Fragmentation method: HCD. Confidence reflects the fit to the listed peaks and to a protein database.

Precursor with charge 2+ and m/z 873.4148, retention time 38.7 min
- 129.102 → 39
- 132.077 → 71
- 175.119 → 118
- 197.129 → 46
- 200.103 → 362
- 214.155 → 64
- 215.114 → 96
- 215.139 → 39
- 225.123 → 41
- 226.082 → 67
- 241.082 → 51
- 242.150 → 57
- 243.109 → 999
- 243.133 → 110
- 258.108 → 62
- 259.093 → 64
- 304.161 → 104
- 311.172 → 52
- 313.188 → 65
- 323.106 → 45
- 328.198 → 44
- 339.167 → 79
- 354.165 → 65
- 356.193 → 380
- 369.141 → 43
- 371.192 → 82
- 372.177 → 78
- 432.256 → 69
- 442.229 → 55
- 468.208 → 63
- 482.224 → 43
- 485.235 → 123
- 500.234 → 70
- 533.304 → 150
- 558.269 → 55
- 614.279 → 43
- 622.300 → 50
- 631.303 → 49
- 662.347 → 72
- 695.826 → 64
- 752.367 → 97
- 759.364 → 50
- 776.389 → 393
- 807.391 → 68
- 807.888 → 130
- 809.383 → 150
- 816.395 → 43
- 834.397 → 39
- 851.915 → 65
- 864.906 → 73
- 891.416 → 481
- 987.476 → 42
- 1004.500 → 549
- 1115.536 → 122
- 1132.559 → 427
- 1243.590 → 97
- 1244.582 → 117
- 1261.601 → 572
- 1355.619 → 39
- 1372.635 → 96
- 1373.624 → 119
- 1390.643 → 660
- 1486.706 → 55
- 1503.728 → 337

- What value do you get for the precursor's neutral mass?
  The m/z less the proton mass (1.00728), all multiplied by 2, is 1744.815 Da.

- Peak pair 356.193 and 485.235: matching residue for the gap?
  A difference of 129.042 is observed; it matches glutamate (E), residue mass 129.043.

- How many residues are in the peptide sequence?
  A total of 14 residues.

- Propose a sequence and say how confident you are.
  [Carbamyl]-AQLEEQLDNETKER (99%)

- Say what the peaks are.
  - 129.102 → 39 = ?
- 132.077 → 71 = ?
- 175.119 → 118 = y1
- 197.129 → 46 = ?
- 200.103 → 362 = ?
- 214.155 → 64 = QL-CO internal
- 215.114 → 96 = a2
- 215.139 → 39 = LE-CO internal
- 225.123 → 41 = LE-H2O internal
- 226.082 → 67 = b2-NH3
- 241.082 → 51 = EE-H2O internal
- 242.150 → 57 = QL internal
- 243.109 → 999 = b2
- 243.133 → 110 = LE internal
- 258.108 → 62 = EQ internal
- 259.093 → 64 = EE internal
- 304.161 → 104 = y2
- 311.172 → 52 = ?
- 313.188 → 65 = ?
- 323.106 → 45 = ?
- 328.198 → 44 = a3
- 339.167 → 79 = b3-NH3
- 354.165 → 65 = LEE-H2O internal
- 356.193 → 380 = b3
- 369.141 → 43 = ?
- 371.192 → 82 = QLE internal
- 372.177 → 78 = LEE internal
- 432.256 → 69 = y3
- 442.229 → 55 = ?
- 468.208 → 63 = b4-NH3
- 482.224 → 43 = ?
- 485.235 → 123 = b4
- 500.234 → 70 = QLEE internal
- 533.304 → 150 = y4
- 558.269 → 55 = y9-NH3(2+)
- 614.279 → 43 = b5
- 622.300 → 50 = y10-H2O(2+)
- 631.303 → 49 = y10(2+)
- 662.347 → 72 = y5
- 695.826 → 64 = y11(2+)
- 752.367 → 97 = y12(2+)
- 759.364 → 50 = y6-NH3
- 776.389 → 393 = y6
- 807.391 → 68 = y13-H2O(2+)
- 807.888 → 130 = y13-NH3(2+)
- 809.383 → 150 = ?
- 816.395 → 43 = y13(2+)
- 834.397 → 39 = ?
- 851.915 → 65 = ?
- 864.906 → 73 = precursor-NH3(2+)
- 891.416 → 481 = y7
- 987.476 → 42 = y8-NH3
- 1004.500 → 549 = y8
- 1115.536 → 122 = y9-NH3
- 1132.559 → 427 = y9
- 1243.590 → 97 = y10-H2O
- 1244.582 → 117 = y10-NH3
- 1261.601 → 572 = y10
- 1355.619 → 39 = ?
- 1372.635 → 96 = y11-H2O
- 1373.624 → 119 = y11-NH3
- 1390.643 → 660 = y11
- 1486.706 → 55 = y12-NH3
- 1503.728 → 337 = y12

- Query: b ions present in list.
  b2, b3, b4 and b5.

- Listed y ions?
  y1, y2, y3, y4, y5, y6, y7, y8, y9, y10, y11, y12 and y13.